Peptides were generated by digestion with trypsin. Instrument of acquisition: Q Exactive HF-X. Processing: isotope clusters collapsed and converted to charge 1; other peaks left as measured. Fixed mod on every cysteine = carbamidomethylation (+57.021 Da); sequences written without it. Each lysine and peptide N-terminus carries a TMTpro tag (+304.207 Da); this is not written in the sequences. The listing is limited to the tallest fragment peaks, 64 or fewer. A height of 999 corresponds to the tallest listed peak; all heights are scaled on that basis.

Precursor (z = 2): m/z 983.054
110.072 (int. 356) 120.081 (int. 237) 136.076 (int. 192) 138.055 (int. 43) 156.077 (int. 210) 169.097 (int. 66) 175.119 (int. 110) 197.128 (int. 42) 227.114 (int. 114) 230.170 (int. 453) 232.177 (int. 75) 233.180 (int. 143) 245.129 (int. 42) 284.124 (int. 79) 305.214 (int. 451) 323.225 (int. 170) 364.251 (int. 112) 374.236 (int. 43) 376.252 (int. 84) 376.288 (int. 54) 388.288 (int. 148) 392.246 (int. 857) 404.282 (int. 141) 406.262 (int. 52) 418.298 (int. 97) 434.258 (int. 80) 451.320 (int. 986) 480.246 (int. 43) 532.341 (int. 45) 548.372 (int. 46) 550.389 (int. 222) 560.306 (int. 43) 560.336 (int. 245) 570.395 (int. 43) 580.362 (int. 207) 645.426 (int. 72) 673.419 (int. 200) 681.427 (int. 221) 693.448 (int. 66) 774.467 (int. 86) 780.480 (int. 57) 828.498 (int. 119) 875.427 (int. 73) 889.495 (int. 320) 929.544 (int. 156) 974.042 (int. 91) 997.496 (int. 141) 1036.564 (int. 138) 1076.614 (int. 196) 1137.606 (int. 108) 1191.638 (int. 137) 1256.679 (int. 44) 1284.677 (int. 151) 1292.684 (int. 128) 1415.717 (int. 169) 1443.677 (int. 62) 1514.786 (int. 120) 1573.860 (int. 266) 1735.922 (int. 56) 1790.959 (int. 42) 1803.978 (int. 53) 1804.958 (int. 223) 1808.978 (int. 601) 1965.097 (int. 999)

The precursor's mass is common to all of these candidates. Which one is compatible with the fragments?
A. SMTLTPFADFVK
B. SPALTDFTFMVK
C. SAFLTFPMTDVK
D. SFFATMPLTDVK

B

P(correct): 99%
Peak identities: F immonium (120.081); internal-PA (169.097); cleaved tag (305.214); a(1) (364.251); b(1) (392.246); y(1) (451.320); a(3) (532.341); y(2) (550.389); b(3) (560.336); a(4) (645.426); b(4) (673.419); y(3) (681.427); b(5) (774.467); y(4) (828.498); b(6) (889.495); y(5) (929.544); parent-H2O++ (974.042); b(7) (1036.564); y(6) (1076.614); b(8) (1137.606); y(7) (1191.638); a(9) (1256.679); b(9) (1284.677); y(8) (1292.684); b(10) (1415.717); b(11) (1514.786); y(11) (1573.860); parent (1965.097)